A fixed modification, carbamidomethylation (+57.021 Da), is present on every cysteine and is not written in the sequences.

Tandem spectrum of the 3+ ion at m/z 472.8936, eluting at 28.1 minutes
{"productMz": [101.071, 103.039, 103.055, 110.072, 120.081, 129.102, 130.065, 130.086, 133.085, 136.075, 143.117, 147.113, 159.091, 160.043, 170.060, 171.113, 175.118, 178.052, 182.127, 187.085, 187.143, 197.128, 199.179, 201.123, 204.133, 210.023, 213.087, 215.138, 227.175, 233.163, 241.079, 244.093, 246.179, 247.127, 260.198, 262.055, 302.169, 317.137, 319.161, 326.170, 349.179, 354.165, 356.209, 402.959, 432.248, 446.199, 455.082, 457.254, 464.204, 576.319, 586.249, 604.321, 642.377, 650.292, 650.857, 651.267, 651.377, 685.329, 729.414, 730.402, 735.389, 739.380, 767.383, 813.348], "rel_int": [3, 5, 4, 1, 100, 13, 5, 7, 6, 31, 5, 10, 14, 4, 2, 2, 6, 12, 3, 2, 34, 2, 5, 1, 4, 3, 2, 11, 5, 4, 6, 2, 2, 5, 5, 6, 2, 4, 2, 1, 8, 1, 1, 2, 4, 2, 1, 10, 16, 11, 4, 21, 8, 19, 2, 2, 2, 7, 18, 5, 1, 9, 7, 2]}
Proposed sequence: RSVGGFYWDSSR
Match confidence: high
Close rivals: none in contention
Chemical formula: C63H89N19O19 | Bond coverage: 6 of 11 | Observed mass: 1415.659 Da
Explained peaks:
120.081: F immonium
136.075: Y immonium
159.091: W immonium
175.118: y1
317.137: y5-NH3 2+
349.179: y3
446.199: y4-H2O
457.254: b5
464.204: y4
604.321: b6
650.292: y5
767.383: b7
813.348: y6

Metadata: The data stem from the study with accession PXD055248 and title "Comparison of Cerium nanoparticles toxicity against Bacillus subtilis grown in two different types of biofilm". Sample source (organism): Bacillus subtilis. Sample details: strain: NCIB3610. Cleavage enzyme: trypsin. What were the spectra measured on? Q Exactive.